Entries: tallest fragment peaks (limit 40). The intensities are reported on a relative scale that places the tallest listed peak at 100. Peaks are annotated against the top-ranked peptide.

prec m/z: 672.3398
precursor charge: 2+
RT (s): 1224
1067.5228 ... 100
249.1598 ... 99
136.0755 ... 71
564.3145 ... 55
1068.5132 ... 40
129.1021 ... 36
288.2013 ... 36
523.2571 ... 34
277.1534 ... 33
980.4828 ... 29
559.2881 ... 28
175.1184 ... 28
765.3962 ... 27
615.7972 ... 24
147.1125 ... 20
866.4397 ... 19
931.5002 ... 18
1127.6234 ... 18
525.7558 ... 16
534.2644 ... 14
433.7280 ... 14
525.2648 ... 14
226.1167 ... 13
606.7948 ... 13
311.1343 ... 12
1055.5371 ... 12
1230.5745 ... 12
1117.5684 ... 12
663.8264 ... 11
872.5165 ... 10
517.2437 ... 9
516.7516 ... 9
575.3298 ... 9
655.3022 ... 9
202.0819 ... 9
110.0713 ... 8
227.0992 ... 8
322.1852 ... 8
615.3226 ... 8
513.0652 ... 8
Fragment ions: 175.1184 -> y1 +R; 322.1852 -> y2 +F; 523.2571 -> y4 +SN; 765.3962 -> y5 +K[GG]; 866.4397 -> y6 +T; 433.7280 -> y6²⁺; 980.4828 -> y7 +N; 1067.5228 -> y8 +S; 534.2644 -> y8²⁺; 1230.5745 -> y9 +Y; 615.7972 -> y9²⁺; 277.1534 -> b2 +LY; 525.2648 -> y8-H2O²⁺; 525.7558 -> y8-NH3²⁺; 606.7948 -> y9-H2O²⁺; 249.1598 -> a2; 663.8264 -> p-NH3²⁺; 202.0819 -> internal SN; 136.0755 -> imm(Y)
Rank 1: LYSNTK[GG]SNFR
Assignment confidence: almost certain, 99%
Chemical formula: C58H90N18O19; Error: +1.6 ppm; Backbone bonds with an ion: 8 of 9; Measured neutral mass: 1342.665 Da; Residues the ladder does not order: S7-N8

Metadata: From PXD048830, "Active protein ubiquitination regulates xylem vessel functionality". The sample originates from Arabidopsis thaliana. Arabidopsis seedlings carrying inducible VND7-VP16-GR, vector control, and seiv6 or seiv9 suppressor mutants were treated with dexamethasone or DMSO for 6 h. Ubiquitinated peptides were enriched and profiled to see how VND7 induction changes ubiquitination and how seiv mutations disturb it. Recorded for this sample: material: seedling; treatment: dexamethasone (DEX); dose: 10 uM; time: 6 h; medium: Murashige and Skoog medium; extract: ubiquitin remnant (K-ε-GG) peptide immunoprecipitation. The digest was prepared with trypsin. Spectra from Q Exactive Plus, fragmentation method HCD.